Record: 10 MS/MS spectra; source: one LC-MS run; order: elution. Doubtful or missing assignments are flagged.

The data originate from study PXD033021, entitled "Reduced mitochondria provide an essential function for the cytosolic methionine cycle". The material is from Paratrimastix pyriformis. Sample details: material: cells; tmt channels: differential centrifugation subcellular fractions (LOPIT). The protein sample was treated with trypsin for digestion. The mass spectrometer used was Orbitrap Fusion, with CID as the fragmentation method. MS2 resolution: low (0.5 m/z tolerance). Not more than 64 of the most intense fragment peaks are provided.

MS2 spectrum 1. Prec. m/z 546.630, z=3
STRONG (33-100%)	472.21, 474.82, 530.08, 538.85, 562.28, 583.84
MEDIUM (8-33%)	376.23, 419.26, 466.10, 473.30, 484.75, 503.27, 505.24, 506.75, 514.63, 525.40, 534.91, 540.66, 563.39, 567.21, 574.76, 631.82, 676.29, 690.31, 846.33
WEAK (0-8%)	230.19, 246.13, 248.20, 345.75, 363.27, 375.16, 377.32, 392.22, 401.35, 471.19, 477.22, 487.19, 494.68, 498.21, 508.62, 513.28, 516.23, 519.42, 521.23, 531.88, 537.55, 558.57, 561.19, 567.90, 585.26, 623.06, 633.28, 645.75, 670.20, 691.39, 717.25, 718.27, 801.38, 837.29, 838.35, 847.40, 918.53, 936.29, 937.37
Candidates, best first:
1. NK[TMT6plex]PTMM[Oxidation]GAGEK[TMT6plex]	0.99
Formula: C63[13C]8H122N16[15N]2O21S2
Theoretical neutral mass: 1636.8682 Da
Backbone bonds with an ion: 8 of 10
Labelled peaks: 345.75 is y5^2, 376.23 is y1, 377.32 is y1 M+1, 401.35 is b5^2, 419.26 is y6^2, 472.21 is b2, 473.30 is b2 M+1, 474.82 is b6^2, 484.75 is y7^2, 487.19 is y2-H2O, 503.27 is b7^2, 505.24 is y2, 538.85 is b8^2, 540.66 is prec-H2O^3, 562.28 is y3, 563.39 is y3 M+1, 567.21 is b9^2, 574.76 is y9-H2O^2, 583.84 is y9^2, 631.82 is b10^2, 633.28 is y4, 690.31 is y5, 691.39 is y5 M+1, 801.38 is b5, 837.29 is y6, 838.35 is y6 M+1

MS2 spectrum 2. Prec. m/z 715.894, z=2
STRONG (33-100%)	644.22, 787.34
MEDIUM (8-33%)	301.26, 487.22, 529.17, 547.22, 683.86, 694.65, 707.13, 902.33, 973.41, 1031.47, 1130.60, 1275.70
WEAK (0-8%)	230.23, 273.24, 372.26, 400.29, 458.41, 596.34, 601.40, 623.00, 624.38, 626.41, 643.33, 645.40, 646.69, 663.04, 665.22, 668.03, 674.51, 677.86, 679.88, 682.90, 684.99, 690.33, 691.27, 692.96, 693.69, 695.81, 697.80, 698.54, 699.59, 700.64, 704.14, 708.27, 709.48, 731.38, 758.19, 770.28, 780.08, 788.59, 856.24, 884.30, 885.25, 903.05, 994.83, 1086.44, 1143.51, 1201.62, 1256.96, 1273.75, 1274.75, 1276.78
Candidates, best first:
1. [TMT6plex]-AVEN[Deamidated]SGNAIGIR	0.99
Formula: C57[13C]4H104N17[15N]O21
Theoretical neutral mass: 1429.7728 Da
Backbone bonds with an ion: 8 of 11
Labelled peaks: 273.24 is a1, 301.26 is b1, 372.26 is a2, 400.29 is b2, 458.41 is y4, 529.17 is b3 or y5, 643.33 is y6, 644.22 is b4, 645.40 is b4 M+1, 707.13 is prec-H2O^2, 731.38 is b5, 787.34 is y8, 902.33 is y9 or b7, 973.41 is b8, 1031.47 is y10, 1086.44 is b9, 1130.60 is y11, 1143.51 is b10

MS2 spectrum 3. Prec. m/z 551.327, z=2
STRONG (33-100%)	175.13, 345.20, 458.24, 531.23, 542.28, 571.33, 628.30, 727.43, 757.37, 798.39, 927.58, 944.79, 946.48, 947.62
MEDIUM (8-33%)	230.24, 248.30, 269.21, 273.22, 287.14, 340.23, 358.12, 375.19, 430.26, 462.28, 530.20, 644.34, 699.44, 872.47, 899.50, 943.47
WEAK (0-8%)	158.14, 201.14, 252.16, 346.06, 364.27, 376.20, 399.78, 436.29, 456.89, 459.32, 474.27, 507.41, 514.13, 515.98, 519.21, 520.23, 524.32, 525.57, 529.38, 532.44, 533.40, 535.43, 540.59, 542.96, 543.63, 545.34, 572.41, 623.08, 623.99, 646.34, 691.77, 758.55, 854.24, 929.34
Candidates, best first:
1. [TMT6plex]-DLLGVAQ[Deamidated]R	0.99
Formula: C45[13C]4H85N12[15N]O15
Theoretical neutral mass: 1100.6393 Da
Backbone bonds with an ion: 7 of 7
Labelled peaks: 158.14 is y1-NH3, 175.13 is y1, 287.14 is y2-NH3, 345.20 is b1, 358.12 is y3-NH3, 375.19 is y3, 430.26 is a2, 458.24 is b2, 459.32 is b2 M+1, 474.27 is y4, 514.13 is y5-NH3, 531.23 is y5, 542.28 is prec-H2O^2, 571.33 is b3, 572.41 is b3 M+1, 628.30 is b4, 644.34 is y6, 699.44 is a5, 727.43 is b5, 757.37 is y7, 758.55 is y7 M+1, 798.39 is b6, 899.50 is a7, 927.58 is b7

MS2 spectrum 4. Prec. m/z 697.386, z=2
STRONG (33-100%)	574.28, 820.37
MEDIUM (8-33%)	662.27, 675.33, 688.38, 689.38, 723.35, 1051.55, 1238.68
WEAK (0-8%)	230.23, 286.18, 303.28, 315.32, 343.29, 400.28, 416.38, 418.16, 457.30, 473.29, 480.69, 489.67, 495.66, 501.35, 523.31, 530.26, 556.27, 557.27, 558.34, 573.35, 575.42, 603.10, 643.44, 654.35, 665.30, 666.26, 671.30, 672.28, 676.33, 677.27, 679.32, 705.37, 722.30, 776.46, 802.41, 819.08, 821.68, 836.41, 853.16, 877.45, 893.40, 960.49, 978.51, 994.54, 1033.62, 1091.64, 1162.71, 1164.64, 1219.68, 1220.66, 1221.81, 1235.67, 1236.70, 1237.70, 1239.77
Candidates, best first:
1. [TMT6plex]-LGTGFN[Deamidated]GTIAGR	0.99
Formula: C58[13C]4H101N16[15N]O19
Theoretical neutral mass: 1392.7564 Da
Backbone bonds with an ion: 11 of 11
Labelled peaks: 315.32 is a1, 343.29 is b1, 400.28 is b2, 501.35 is b3, 556.27 is y6-H2O, 558.34 is b4, 574.28 is y6, 575.42 is y6 M+1, 671.30 is y7-H2O, 688.38 is prec-H2O^2, 689.38 is y7, 705.37 is b5, 802.41 is b6-H2O, 820.37 is b6, 877.45 is b7, 893.40 is y9, 960.49 is b8-H2O, 978.51 is b8, 994.54 is y10, 1051.55 is y11, 1091.64 is b9, 1162.71 is b10, 1219.68 is b11, 1220.66 is b11 M+1

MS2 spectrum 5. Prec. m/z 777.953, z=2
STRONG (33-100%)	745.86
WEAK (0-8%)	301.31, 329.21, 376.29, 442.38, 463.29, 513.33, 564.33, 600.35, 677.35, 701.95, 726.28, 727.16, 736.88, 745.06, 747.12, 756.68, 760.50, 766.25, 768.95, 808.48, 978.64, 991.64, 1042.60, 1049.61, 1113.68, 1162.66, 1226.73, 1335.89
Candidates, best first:
1. [TMT6plex]-VIASM[Oxidation]MLTSK[TMT6plex]	0.98
Formula: C62[13C]8H125N13[15N]2O19S2
Theoretical neutral mass: 1553.8927 Da
Backbone bonds with an ion: 7 of 9
Labelled peaks: 329.21 is b1, 376.29 is y1, 442.38 is b2, 463.29 is y2, 513.33 is b3, 564.33 is y3, 600.35 is b4, 768.95 is prec-H2O^2, 1113.68 is y8

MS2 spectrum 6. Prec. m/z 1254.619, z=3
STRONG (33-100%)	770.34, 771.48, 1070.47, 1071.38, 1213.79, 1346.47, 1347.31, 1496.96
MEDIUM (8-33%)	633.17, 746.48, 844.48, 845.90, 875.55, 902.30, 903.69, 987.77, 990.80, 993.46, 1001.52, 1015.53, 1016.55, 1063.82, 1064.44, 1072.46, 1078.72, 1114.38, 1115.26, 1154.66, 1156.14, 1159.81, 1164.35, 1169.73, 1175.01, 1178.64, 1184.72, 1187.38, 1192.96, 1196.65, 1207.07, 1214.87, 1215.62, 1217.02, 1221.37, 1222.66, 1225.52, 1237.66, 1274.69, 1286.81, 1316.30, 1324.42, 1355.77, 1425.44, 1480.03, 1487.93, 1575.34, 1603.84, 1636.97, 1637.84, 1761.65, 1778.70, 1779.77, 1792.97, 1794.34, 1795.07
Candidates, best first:
1. [TMT6plex]-TMNGLVGLVVPNPDGVAHWC[Carbamidomethyl]QTN[Deamidated]GQDPALAQDR via the M+1 peak	0.80
2. [TMT6plex]-TMNGLVGLVVPN[Deamidated]PDGVAHWC[Carbamidomethyl]QTNGQDPALAQDR via the M+1 peak	0.05
Labelled peaks (first sequence): 633.17 is b4 or y16^3, 746.48 is b5, 770.34 is y7, 771.48 is y7 M+1, 1001.52 is b18^2, 1015.53 is b8, 1070.47 is y10, 1071.38 is y10 M+1, 1196.65 is b10-NH3, 1213.79 is b10, 1214.87 is b10 M+1, 1217.02 is y22-H2O^2, 1274.69 is y23^2, 1346.47 is b23^2, 1636.97 is b29^2 or b14, 1792.97 is b16, 1794.34 is b32^2

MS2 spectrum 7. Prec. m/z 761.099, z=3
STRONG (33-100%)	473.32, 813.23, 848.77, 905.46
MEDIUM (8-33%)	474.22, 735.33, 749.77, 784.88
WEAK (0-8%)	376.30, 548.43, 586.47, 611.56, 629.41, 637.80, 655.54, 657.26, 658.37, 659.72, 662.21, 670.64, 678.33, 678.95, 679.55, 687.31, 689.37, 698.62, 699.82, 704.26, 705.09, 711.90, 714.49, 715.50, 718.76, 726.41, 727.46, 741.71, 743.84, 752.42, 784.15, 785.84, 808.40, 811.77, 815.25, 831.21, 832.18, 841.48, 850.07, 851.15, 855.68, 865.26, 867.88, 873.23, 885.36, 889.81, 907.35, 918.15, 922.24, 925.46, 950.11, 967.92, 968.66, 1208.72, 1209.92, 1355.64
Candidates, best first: no reliable match

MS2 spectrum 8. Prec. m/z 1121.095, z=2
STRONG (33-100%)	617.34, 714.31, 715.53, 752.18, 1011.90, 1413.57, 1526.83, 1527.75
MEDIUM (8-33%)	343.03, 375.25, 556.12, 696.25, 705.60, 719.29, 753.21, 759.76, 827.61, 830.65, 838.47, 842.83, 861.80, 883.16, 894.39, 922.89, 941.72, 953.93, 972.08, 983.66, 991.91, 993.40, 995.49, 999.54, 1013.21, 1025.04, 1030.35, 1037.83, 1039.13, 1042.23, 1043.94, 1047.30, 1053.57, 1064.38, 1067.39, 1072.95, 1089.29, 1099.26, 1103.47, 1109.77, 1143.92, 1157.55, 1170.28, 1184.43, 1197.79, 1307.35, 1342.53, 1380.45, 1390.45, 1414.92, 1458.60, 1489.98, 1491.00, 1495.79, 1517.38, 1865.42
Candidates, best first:
1. [TMT6plex]-FPYDWDVFNLPPGSK[TMT6plex] via the M+1 peak	0.70
Labelled peaks: 617.34 is y4, 714.31 is y5, 752.18 is b4, 753.21 is b4 M+1, 827.61 is y6, 941.72 is y7, 1053.57 is b6, 1413.57 is b9, 1526.83 is b10

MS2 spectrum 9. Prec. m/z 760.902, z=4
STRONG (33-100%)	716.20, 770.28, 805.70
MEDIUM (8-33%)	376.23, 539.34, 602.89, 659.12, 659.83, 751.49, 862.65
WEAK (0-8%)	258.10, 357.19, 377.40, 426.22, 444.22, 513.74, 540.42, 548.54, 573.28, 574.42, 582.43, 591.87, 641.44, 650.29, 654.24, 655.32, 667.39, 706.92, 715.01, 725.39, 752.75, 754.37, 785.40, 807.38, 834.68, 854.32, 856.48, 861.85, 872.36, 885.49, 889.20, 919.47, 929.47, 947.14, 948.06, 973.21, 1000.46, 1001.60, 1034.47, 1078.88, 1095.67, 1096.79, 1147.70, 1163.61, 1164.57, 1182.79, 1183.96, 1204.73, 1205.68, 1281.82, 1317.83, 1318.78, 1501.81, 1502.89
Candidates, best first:
1. [TMT6plex]-MLVC[Carbamidomethyl]GEDLGLLAPC[Carbamidomethyl]VSPIMSQYK[TMT6plex] via the M+1 peak	0.99
Formula: C128[13C]8H225N29[15N]2O38S4
Theoretical neutral mass: 3038.5719 Da
Backbone bonds with an ion: 14 of 22
Labelled peaks: 376.23 is y1, 377.40 is y1 M+1, 539.34 is y2, 540.42 is y2 M+1, 548.54 is y7^2, 591.87 is y8^2, 602.89 is b9^2, 659.83 is b10^2, 667.39 is y3, 716.20 is b11^2, 751.49 is b12^2, 754.37 is y4, 770.28 is y11^2, 805.70 is y12^2, 861.85 is y13^2, 885.49 is y5, 919.47 is b6, 929.47 is b15^2, 947.14 is y15^2, 1034.47 is b7, 1095.67 is y7, 1096.79 is y7 M+1, 1182.79 is y8, 1183.96 is y8 M+1, 1204.73 is b9, 1205.68 is b9 M+1, 1501.81 is b12, 1502.89 is b12 M+1

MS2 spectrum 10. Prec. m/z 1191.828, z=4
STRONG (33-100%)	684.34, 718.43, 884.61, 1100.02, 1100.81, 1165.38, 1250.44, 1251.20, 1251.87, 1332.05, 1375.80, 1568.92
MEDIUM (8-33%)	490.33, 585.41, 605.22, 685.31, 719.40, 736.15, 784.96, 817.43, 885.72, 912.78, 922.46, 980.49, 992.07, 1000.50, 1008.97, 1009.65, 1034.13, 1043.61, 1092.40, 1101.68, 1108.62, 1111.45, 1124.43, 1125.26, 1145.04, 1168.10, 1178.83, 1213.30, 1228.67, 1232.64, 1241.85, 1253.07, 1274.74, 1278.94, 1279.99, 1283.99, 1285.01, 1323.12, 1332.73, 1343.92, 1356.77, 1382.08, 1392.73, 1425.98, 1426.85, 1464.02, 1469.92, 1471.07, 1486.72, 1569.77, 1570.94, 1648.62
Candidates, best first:
1. [TMT6plex]-NQLVSLSEQQLVDC[Carbamidomethyl]ATSYGNEGC[Carbamidomethyl]N[Deamidated]GGLMTEGIQYVIDNK[TMT6plex]	0.50
2. [TMT6plex]-NQLVSLSEQQLVDC[Carbamidomethyl]ATSYGN[Deamidated]EGC[Carbamidomethyl]NGGLMTEGIQYVIDNK[TMT6plex]	0.15
The peaks do not settle the modification site.
Labelled peaks (first sequence): 490.33 is y2, 585.41 is b3, 605.22 is y3, 684.34 is b4, 685.31 is b4 M+1, 718.43 is y4, 719.40 is y4 M+1, 817.43 is y5, 884.61 is b6, 885.72 is b6 M+1, 980.49 is y6, 1100.02 is y18^2, 1108.62 is y7, 1228.67 is b9, 1250.44 is y21^2, 1274.74 is b21-H2O^2, 1278.94 is y9, 1283.99 is b21^2, 1332.05 is y22^2, 1356.77 is b10, 1425.98 is y24^2, 1469.92 is b11, 1471.07 is b11 M+1, 1568.92 is b12, 1569.77 is b12 M+1, 1648.62 is y28^2